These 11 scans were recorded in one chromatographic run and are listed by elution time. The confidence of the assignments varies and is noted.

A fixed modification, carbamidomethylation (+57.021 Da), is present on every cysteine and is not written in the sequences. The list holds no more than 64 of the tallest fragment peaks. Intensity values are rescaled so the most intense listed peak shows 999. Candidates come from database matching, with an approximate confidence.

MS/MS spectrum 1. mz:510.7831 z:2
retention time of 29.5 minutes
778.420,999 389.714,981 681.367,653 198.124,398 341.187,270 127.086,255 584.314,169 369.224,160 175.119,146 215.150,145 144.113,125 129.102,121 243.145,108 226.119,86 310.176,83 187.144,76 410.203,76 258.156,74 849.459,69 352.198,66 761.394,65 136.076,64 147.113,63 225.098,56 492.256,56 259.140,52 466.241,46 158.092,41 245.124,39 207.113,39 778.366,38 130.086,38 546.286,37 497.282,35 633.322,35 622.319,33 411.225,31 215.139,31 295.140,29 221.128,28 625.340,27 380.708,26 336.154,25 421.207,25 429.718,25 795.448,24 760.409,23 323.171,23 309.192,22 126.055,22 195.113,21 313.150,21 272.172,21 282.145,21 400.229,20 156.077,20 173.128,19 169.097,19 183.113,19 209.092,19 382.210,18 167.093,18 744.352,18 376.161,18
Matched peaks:
m/z 175.119: y1 +R
m/z 272.172: y2 +P
m/z 369.224: y3 +P
m/z 497.282: y4 +Q
m/z 584.314: y5 +S
m/z 681.367: y6 +P
m/z 341.187: y6²⁺
m/z 778.420: y7 +P
m/z 389.714: y7²⁺
m/z 849.459: y8 +A
m/z 243.145: b2 +(carb)-KA
m/z 158.092: y1-NH3
m/z 352.198: y3-NH3
m/z 760.409: y7-H2O
m/z 761.394: y7-NH3
m/z 380.708: y7-H2O²⁺
m/z 226.119: b2-NH3
m/z 323.171: b3-NH3
m/z 144.113: a1
m/z 215.150: a2
m/z 169.097: int. AP
m/z 195.113: int. PP
m/z 282.145: int. PPS
m/z 295.140: int. PSQ-H2O
m/z 313.150: int. PSQ
m/z 410.203: int. PPSQ
Peptide call: (carb)-KAPPSQPPR (prob. 0.99)
PTMs: carbamylation on the N-terminus

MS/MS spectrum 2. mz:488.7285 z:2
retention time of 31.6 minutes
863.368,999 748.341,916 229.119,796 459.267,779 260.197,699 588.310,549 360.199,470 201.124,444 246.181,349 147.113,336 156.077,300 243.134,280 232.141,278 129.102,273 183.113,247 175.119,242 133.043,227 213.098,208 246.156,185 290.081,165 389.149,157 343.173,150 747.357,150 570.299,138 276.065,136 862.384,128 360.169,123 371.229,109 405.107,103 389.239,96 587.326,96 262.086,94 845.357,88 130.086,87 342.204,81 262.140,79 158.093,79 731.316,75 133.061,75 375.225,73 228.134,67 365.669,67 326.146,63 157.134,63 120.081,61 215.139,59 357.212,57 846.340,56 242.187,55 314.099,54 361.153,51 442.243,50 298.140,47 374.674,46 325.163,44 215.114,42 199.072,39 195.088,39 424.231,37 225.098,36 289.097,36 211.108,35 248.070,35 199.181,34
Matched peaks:
m/z 175.119: y1 +R
m/z 232.141: y2 +G
m/z 360.199: y3 +Q
m/z 459.267: y4 +V
m/z 588.310: y5 +Q(deam)
m/z 748.341: y6 +C
m/z 374.674: y6²⁺
m/z 863.368: y7 +D
m/z 229.119: b2 +LD
m/z 389.149: b3 +C
m/z 158.093: y1-NH3
m/z 215.114: y2-NH3
m/z 343.173: y3-NH3
m/z 442.243: y4-NH3
m/z 731.316: y6-NH3
m/z 845.357: y7-H2O
m/z 846.340: y7-NH3
m/z 211.108: b2-H2O
m/z 201.124: a2
m/z 361.153: a3
m/z 228.134: int. VQ
m/z 248.070: int. DC-CO
m/z 262.086: int. CQ(deam)-CO
m/z 276.065: int. DC
m/z 290.081: int. CQ(deam)
m/z 405.107: int. DCQ(deam)
m/z 133.043: imm(C(cam))
Peptide call: LDCQ(deam)VQGR (prob. 0.99)
PTMs: deamidation on Q4

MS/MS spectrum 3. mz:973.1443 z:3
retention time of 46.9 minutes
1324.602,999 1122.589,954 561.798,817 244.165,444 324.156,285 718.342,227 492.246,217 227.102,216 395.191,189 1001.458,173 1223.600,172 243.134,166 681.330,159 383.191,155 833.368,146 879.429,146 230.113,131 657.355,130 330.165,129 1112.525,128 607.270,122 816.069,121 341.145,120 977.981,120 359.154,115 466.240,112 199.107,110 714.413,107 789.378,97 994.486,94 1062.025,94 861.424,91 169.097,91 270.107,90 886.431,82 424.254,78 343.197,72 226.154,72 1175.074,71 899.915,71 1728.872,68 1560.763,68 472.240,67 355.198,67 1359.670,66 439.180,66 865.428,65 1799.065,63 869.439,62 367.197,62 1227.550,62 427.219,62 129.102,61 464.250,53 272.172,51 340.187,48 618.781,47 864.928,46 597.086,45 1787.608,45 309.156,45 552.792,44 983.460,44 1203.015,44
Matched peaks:
m/z 244.165: y2 +PK
m/z 657.355: y6
m/z 869.439: y8 +PD
m/z 1122.589: y10 +PR
m/z 561.798: y10²⁺
m/z 1560.763: y14
m/z 1728.872: y16 +PA
m/z 864.928: y16²⁺
m/z 977.981: y18²⁺ +PE
m/z 1062.025: y20²⁺ +PA
m/z 1175.074: y22²⁺ +PE
m/z 1223.600: y23²⁺ +P
m/z 243.134: b2 +LE
m/z 330.165: b3 +S
m/z 472.240: b5 +AA
m/z 129.102: y1-H2O
m/z 226.154: y2-H2O
m/z 424.254: y4-H2O
m/z 552.792: y10-H2O²⁺
m/z 383.191: b4-H2O
m/z 230.113: int. SAA
m/z 324.156: int. PPE
m/z 359.154: int. ESAA
m/z 395.191: int. APPE
m/z 439.180: int. PQ(deam)PD
m/z 466.240: int. PDPR
m/z 492.246: int. PPEPA
m/z 607.270: int. PAPQ(deam)PD
m/z 681.330: int. PRPDSQ
m/z 865.428: y16²⁺ iso1
Peptide call: LESAAPPEPAPEPAPQ(deam)PDPRPDSQPTPK (prob. 0.90)
PTMs: deamidation on Q16

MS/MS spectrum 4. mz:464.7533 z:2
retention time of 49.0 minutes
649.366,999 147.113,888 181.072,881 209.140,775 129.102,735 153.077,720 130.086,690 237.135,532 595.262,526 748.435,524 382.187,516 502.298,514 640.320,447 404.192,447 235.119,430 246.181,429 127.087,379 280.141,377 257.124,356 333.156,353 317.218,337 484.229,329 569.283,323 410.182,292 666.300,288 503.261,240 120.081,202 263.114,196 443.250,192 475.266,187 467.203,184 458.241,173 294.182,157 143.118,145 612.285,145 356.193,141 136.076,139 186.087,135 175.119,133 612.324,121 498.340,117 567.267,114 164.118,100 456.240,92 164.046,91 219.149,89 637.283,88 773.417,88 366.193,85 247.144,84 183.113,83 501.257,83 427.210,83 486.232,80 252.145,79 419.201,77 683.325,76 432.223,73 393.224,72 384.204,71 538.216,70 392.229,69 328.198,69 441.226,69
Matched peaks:
m/z 147.113: y1 +K
m/z 246.181: y2 +V
m/z 317.218: y3 +A
m/z 502.298: y5 +GQ
m/z 649.366: y6 +F
m/z 748.435: y7 +V
m/z 181.072: b1 +(carb)-H
m/z 280.141: b2 +V
m/z 427.210: b3 +F
m/z 484.229: b4 +G
m/z 612.285: b5 +Q
m/z 683.325: b6 +A
m/z 129.102: y1-H2O
m/z 130.086: y1-NH3
m/z 595.262: b5-NH3
m/z 666.300: b6-NH3
m/z 153.077: a1
m/z 252.145: a2
m/z 456.240: parent-NH3²⁺
m/z 186.087: int. GQ
m/z 219.149: int. VF-CO
m/z 247.144: int. VF
m/z 257.124: int. GQA
m/z 333.156: int. FGQ
m/z 356.193: int. GQAV
m/z 404.192: int. FGQA
m/z 432.223: int. VFGQ
m/z 120.081: imm(F)
Peptide call: (carb)-HVFGQAVK (prob. 0.99)
PTMs: carbamylation on the N-terminus

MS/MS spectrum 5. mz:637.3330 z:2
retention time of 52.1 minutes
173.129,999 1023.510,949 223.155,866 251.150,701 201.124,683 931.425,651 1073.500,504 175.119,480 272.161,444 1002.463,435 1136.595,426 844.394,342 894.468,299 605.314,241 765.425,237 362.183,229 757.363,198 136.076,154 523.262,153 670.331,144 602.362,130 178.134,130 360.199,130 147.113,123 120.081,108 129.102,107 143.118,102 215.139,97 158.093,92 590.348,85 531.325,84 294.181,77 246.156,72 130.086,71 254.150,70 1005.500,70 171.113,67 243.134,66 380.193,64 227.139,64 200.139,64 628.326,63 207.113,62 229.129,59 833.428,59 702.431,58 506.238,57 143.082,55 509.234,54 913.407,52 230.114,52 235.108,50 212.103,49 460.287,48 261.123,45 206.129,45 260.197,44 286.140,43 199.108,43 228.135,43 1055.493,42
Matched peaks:
m/z 175.119: y1 +R
m/z 246.156: y2 +A
m/z 460.287: y4 +TL
m/z 531.325: y5 +A
m/z 602.362: y6 +A
m/z 765.425: y7 +Y
m/z 894.468: y8 +E
m/z 1023.510: y9 +E
m/z 1136.595: y10 +L
m/z 251.150: b2 +HL
m/z 380.193: b3 +E
m/z 509.234: b4 +E
m/z 158.093: y1-NH3
m/z 229.129: y2-NH3
m/z 1005.500: y9-H2O
m/z 362.183: b3-H2O
m/z 223.155: a2
m/z 628.326: parent-H2O²⁺
m/z 143.082: int. AA
m/z 207.113: int. YA-CO
m/z 215.139: int. TL
m/z 235.108: int. YA
m/z 243.134: int. LE
m/z 136.076: imm(Y)
Peptide call: HLEEYAATLAR (prob. 0.99)
PTMs: none

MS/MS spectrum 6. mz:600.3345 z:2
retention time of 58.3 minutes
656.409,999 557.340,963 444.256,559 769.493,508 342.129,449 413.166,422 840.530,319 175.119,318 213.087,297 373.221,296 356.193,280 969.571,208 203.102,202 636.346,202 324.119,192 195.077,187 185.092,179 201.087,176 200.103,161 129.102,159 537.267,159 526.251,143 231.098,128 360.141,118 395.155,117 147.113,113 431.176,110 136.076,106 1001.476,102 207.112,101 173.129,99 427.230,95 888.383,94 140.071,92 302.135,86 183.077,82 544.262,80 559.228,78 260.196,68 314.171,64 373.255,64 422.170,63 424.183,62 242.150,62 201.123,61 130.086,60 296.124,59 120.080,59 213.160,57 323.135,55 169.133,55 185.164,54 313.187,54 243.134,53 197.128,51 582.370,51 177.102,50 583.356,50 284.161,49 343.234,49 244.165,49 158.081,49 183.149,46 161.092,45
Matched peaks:
m/z 175.119: y1 +R
m/z 373.221: y3 +PT
m/z 444.256: y4 +A
m/z 557.340: y5 +L
m/z 656.409: y6 +V
m/z 769.493: y7 +L
m/z 840.530: y8 +A
m/z 969.571: y9 +Q(deam)
m/z 231.098: b2 +ET
m/z 360.141: b3 +Q(deam)
m/z 431.176: b4 +A
m/z 544.262: b5 +L
m/z 356.193: y3-NH3
m/z 427.230: y4-NH3
m/z 213.087: b2-H2O
m/z 342.129: b3-H2O
m/z 413.166: b4-H2O
m/z 526.251: b5-H2O
m/z 203.102: a2
m/z 185.164: int. LV-CO
m/z 201.087: int. Q(deam)A
m/z 213.160: int. LV
m/z 302.135: int. TQ(deam)A
m/z 314.171: int. Q(deam)AL
Peptide call: ETQ(deam)ALVLAPTR (prob. 0.99)
PTMs: deamidation on Q3

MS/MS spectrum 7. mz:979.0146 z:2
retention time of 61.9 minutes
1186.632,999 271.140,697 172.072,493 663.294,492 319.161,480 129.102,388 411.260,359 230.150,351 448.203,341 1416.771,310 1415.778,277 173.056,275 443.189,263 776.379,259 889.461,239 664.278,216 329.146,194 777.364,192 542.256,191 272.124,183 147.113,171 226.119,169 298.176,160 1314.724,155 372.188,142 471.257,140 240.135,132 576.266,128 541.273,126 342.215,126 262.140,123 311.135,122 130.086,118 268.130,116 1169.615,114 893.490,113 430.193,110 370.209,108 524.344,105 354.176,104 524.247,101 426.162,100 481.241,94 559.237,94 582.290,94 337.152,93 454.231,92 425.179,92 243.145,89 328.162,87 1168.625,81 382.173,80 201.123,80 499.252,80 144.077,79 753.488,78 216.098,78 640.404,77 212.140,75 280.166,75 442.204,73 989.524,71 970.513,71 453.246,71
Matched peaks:
m/z 147.113: y1 +K
m/z 262.140: y2 +D
m/z 319.161: y3 +G
m/z 448.203: y4 +E
m/z 576.266: y5 +Q
m/z 663.294: y6 +S
m/z 776.379: y7 +I
m/z 889.461: y8 +I
m/z 1186.632: y11 +PTV
m/z 1314.724: y12 +K
m/z 1415.778: y13 +T
m/z 893.490: y17²⁺
m/z 172.072: b1 +(carb)-Q
m/z 271.140: b2 +V
m/z 328.162: b3 +G
m/z 443.189: b4 +N(deam)
m/z 542.256: b5 +V
m/z 129.102: y1-H2O
m/z 130.086: y1-NH3
m/z 430.193: y4-H2O
m/z 559.237: y5-NH3
m/z 1168.625: y11-H2O
m/z 1169.615: y11-NH3
m/z 311.135: b3-NH3
m/z 425.179: b4-H2O
m/z 426.162: b4-NH3
m/z 524.247: b5-H2O
m/z 144.077: a1
m/z 243.145: a2
m/z 173.056: int. GN(deam)
m/z 201.123: int. VT
m/z 212.140: int. TK-H2O
m/z 216.098: int. SQ
m/z 230.150: int. TK
m/z 272.124: int. VGN(deam)
m/z 280.166: int. PTV-H2O
m/z 298.176: int. PTV
m/z 411.260: int. PTVI
m/z 524.344: int. PTVII
m/z 1416.771: y13 iso1
Peptide call: (carb)-QVGN(deam)VTKPTVIISQEGDK (prob. 0.75); or (carb)-Q(deam)VGNVTKPTVIISQEGDK (prob. 0.25)

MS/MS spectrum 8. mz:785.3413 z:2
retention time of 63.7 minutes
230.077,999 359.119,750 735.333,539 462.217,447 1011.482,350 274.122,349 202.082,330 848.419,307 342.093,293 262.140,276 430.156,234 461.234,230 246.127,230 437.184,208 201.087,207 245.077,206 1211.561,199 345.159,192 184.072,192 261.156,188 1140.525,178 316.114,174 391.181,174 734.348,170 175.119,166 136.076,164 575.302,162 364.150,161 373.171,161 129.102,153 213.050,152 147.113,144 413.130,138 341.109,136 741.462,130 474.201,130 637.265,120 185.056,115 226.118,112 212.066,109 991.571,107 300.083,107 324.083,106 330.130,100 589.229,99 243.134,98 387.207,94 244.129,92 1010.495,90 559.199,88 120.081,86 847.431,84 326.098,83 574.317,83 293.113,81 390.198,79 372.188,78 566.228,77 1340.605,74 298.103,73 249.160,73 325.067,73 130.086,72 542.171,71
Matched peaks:
m/z 147.113: y1 +K
m/z 262.140: y2 +N(deam)
m/z 391.181: y3 +E
m/z 462.217: y4 +A
m/z 575.302: y5 +I
m/z 735.333: y6 +C
m/z 848.419: y7 +I
m/z 1011.482: y8 +Y
m/z 1140.525: y9 +E
m/z 1211.561: y10 +A
m/z 1340.605: y11 +E
m/z 230.077: b2 +ND
m/z 359.119: b3 +E
m/z 430.156: b4 +A
m/z 559.199: b5 +E
m/z 129.102: y1-H2O
m/z 130.086: y1-NH3
m/z 244.129: y2-H2O
m/z 373.171: y3-H2O
m/z 212.066: b2-H2O
m/z 213.050: b2-NH3
m/z 341.109: b3-H2O
m/z 342.093: b3-NH3
m/z 413.130: b4-NH3
m/z 542.171: b5-NH3
m/z 202.082: a2
m/z 201.087: int. EA
m/z 245.077: int. DE
m/z 246.127: int. IC-CO
m/z 274.122: int. IC
m/z 293.113: int. EY
m/z 298.103: int. DEA-H2O
m/z 316.114: int. DEA
m/z 330.130: int. EAE
m/z 345.159: int. CIA
m/z 364.150: int. AEY
m/z 387.207: int. ICI
m/z 437.184: int. YIC
m/z 474.201: int. CIAE
m/z 566.228: int. EYIC
m/z 136.076: imm(Y)
Peptide call: NDEAEYICIAEN(deam)K (prob. 0.99)
PTMs: deamidation on N12

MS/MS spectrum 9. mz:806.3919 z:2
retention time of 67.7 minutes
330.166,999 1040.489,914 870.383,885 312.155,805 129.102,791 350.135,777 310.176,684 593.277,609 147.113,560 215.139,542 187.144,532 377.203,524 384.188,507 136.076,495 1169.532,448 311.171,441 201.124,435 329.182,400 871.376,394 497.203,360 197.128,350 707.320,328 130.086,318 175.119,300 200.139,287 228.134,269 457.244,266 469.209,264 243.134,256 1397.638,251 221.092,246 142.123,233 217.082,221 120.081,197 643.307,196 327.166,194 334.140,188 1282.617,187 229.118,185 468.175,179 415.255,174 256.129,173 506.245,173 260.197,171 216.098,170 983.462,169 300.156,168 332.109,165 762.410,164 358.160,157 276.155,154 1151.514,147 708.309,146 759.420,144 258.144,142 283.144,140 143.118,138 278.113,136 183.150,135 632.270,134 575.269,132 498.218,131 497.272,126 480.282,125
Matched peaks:
m/z 147.113: y1 +K
m/z 276.155: y2 +E
m/z 377.203: y3 +T
m/z 506.245: y4 +E
m/z 593.277: y5 +S
m/z 707.320: y6 +N
m/z 870.383: y7 +Y
m/z 983.462: y8 +I
m/z 1040.489: y9 +G
m/z 1169.532: y10 +E
m/z 1282.617: y11 +L
m/z 1397.638: y12 +N(deam)
m/z 215.139: b2 +LT
m/z 330.166: b3 +N(deam)
m/z 129.102: y1-H2O
m/z 130.086: y1-NH3
m/z 258.144: y2-H2O
m/z 575.269: y5-H2O
m/z 1151.514: y10-H2O
m/z 197.128: b2-H2O
m/z 312.155: b3-H2O
m/z 187.144: a2
m/z 201.124: int. N(deam)L-CO
m/z 217.082: int. TN(deam)
m/z 229.118: int. N(deam)L
m/z 243.134: int. LE
m/z 278.113: int. YN
m/z 300.156: int. LEG
m/z 358.160: int. N(deam)LE
m/z 136.076: imm(Y)
Peptide call: LTN(deam)LEGIYNSETEK (prob. 0.98)
PTMs: deamidation on N3

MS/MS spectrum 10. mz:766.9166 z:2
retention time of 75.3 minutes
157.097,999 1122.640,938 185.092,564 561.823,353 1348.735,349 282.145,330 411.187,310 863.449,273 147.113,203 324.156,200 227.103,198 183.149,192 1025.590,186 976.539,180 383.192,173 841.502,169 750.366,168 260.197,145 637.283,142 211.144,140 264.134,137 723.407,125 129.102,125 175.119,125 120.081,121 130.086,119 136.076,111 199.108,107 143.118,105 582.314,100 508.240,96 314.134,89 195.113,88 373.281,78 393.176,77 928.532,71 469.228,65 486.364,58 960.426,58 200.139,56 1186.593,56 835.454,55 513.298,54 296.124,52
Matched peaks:
m/z 147.113: y1 +K
m/z 260.197: y2 +I
m/z 373.281: y3 +L
m/z 486.364: y4 +I
m/z 841.502: y7 +PQ(deam)E
m/z 928.532: y8 +S
m/z 1025.590: y9 +P
m/z 513.298: y9²⁺
m/z 1122.640: y10 +P
m/z 561.823: y10²⁺
m/z 1348.735: y12 +PE
m/z 185.092: b2 +SP
m/z 282.145: b3 +P
m/z 411.187: b4 +E
m/z 508.240: b5 +P
m/z 129.102: y1-H2O
m/z 130.086: y1-NH3
m/z 264.134: b3-H2O
m/z 393.176: b4-H2O
m/z 157.097: a2
m/z 383.192: a4
m/z 195.113: int. PP
m/z 199.108: int. PE-CO
m/z 227.103: int. PE
m/z 296.124: int. SPQ(deam)-H2O
m/z 314.134: int. SPQ(deam)
m/z 324.156: int. PPE
m/z 469.228: int. PQ(deam)EI
m/z 582.314: int. PQ(deam)EIL
m/z 637.283: int. PPSPQ(deam)E
Peptide call: SPPEPPSPQ(deam)EILIK (prob. 0.99)
PTMs: deamidation on Q9

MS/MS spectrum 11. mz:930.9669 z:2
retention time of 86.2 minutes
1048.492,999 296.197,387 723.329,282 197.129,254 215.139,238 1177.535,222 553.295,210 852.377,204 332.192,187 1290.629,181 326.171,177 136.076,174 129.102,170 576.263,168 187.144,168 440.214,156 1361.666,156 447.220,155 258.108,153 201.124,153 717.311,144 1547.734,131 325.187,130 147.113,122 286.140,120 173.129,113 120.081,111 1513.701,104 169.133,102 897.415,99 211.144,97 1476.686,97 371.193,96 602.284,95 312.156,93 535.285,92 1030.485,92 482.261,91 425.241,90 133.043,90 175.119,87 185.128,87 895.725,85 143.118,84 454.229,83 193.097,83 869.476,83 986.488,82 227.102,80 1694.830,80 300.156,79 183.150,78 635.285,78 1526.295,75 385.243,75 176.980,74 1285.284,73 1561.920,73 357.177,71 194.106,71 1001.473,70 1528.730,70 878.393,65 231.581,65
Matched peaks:
m/z 147.113: y1 +K
m/z 332.192: y3 +GQ
m/z 447.220: y4 +D
m/z 576.263: y5 +E
m/z 723.329: y6 +F
m/z 852.377: y7 +Q(deam)
m/z 1048.492: y9 +PV
m/z 1177.535: y10 +E
m/z 1290.629: y11 +L
m/z 1361.666: y12 +A
m/z 1476.686: y13 +D
m/z 1547.734: y14 +A
m/z 215.139: b2 +LT
m/z 385.243: b4 +VA
m/z 129.102: y1-H2O
m/z 1030.485: y9-H2O
m/z 197.129: b2-H2O
m/z 296.197: b3-H2O
m/z 482.261: b5-H2O
m/z 553.295: b6-H2O
m/z 187.144: a2
m/z 173.129: int. TV-CO
m/z 185.128: int. AL
m/z 201.124: int. TV
m/z 227.102: int. EP
m/z 258.108: int. ADA
m/z 286.140: int. VAD
m/z 300.156: int. DAL
m/z 326.171: int. EPV
m/z 357.177: int. VADA
m/z 371.193: int. ADAL
m/z 602.284: int. PVQ(deam)FE
m/z 717.311: int. PVQ(deam)FED
m/z 120.081: imm(F)
Peptide call: LTVADALEPVQ(deam)FEDGQK (prob. 0.99)
PTMs: deamidation on Q11

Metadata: Material from Homo sapiens was analysed. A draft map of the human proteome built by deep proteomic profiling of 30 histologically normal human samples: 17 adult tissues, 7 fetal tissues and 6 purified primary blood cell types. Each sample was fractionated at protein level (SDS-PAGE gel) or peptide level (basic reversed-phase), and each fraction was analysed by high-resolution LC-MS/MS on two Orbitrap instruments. Sample details: clinical group: histologically normal; time: fetal; material: brain; extract: basic reversed-phase peptide fractionation; method: basic reversed-phase fractionation, LTQ Orbitrap Elite; fraction: 05. The sample was digested using trypsin. Dissociation method: HCD.